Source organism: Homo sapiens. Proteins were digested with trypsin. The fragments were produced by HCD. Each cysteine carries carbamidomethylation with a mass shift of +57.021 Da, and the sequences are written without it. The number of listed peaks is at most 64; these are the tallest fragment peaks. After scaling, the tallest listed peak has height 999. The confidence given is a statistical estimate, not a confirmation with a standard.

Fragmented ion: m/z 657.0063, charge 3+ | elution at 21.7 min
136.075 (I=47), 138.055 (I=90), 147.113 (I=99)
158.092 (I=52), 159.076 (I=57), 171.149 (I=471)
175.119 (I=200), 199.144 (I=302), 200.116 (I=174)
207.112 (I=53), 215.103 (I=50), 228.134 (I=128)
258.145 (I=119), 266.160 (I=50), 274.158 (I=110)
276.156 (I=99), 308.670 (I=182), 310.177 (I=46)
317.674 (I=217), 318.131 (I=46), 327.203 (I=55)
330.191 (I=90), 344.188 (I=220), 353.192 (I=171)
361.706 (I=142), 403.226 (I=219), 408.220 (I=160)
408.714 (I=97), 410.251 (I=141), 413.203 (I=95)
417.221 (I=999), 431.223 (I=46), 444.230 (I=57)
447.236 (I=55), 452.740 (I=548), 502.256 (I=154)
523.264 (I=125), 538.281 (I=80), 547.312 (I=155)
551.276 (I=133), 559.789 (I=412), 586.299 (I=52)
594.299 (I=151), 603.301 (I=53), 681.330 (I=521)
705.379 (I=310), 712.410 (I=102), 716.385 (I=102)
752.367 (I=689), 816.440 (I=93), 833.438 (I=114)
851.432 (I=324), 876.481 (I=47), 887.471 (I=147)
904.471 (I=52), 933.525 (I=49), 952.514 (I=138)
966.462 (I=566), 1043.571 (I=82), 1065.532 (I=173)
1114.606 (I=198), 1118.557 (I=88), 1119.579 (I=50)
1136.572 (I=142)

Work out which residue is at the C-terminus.
That is arginine (R).

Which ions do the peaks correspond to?
417.221 b7++ | 752.367 y7 | 966.462 y9 | 452.740 b8++ | 681.330 y6 | 559.789 b10++ | 851.432 y8 | 705.379 b6 | 344.188 b6-H2O++ | 317.674 b5++ | 175.119 y1 | 308.670 b5-H2O++ | 200.116 b1 | 1065.532 y10 | 353.192 b6++ | 408.220 b7-H2O++ | 547.312 b4 | 594.299 y5 | 1136.572 y11 | 410.251 b3 | 551.276 b10-NH3++ | 523.264 y4 | 258.145 internal VAS | 833.438 b7 | 274.158 b4++ | 1118.557 b10 | 159.076 internal SA | 444.230 b8-NH3++ | 158.092 y1-NH3 | 904.471 b8 | 215.103 internal VD | 876.481 a8

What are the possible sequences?
(carb)-RPLHSAQAVDVASASNFR (almost certain)

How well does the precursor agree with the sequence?
The expected m/z is 657.0048, making the error +2.3 ppm.

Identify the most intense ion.
The m/z 417.221 peak is b7++, meaning the first 7 residues (RPLHSAQ), charge 2+.

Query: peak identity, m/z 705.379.
At m/z 705.379: b6, corresponding to the first 6 residues (RPLHSA), charge 1+.

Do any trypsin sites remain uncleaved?
None were missed.